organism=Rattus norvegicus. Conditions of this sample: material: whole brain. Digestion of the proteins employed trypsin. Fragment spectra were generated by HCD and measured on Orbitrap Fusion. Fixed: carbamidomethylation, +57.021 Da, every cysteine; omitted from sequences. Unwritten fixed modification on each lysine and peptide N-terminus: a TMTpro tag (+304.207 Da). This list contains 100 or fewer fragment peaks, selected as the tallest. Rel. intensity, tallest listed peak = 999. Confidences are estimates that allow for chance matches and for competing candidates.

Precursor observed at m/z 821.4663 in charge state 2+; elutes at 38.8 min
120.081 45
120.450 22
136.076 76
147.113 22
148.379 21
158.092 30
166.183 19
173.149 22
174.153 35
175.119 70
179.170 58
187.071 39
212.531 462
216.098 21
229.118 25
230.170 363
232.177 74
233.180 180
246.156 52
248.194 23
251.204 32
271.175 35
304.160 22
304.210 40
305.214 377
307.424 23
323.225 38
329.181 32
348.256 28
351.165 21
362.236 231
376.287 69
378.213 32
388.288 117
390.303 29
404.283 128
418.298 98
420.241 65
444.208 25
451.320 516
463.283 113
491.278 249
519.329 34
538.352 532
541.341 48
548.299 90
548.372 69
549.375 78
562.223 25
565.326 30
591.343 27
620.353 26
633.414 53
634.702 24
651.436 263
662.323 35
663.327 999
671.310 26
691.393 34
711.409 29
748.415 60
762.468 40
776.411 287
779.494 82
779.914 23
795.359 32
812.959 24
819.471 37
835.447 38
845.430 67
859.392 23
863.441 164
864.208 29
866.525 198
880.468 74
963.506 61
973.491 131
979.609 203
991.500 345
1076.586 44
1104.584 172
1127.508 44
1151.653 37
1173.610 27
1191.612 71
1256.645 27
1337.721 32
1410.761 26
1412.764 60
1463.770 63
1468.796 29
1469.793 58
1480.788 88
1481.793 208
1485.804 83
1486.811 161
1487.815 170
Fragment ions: 451.320 -> y1, 538.352 -> y2, 651.436 -> y3, 779.494 -> y4, 866.525 -> y5, 979.609 -> y6, 1151.653 -> y8, 362.236 -> b1, 491.278 -> b2, 548.299 -> b3, 663.327 -> b4, 776.411 -> b5, 863.441 -> b6, 991.500 -> b7, 1104.584 -> b8, 1191.612 -> b9, 762.468 -> y4-NH3, 845.430 -> b6-H2O, 973.491 -> b7-H2O, 1173.610 -> b9-H2O, 463.283 -> a2, 748.415 -> a5, 835.447 -> a6, 963.506 -> a7, 1076.586 -> a8, 812.959 -> prec-NH3++, 187.071 -> internal EG, 216.098 -> internal SQ, 229.118 -> internal DL, 329.181 -> internal LSQ, 444.208 -> internal DLSQ, 305.214 -> whole tag
Proposed sequence: GEGDLSQLSK [0.99]
Modified residues: only the fixed ones
Elemental formula: C58[13C]14H122N14[15N]4O24
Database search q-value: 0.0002
Species: Rattus norvegicus
Order not shown by the fragments: none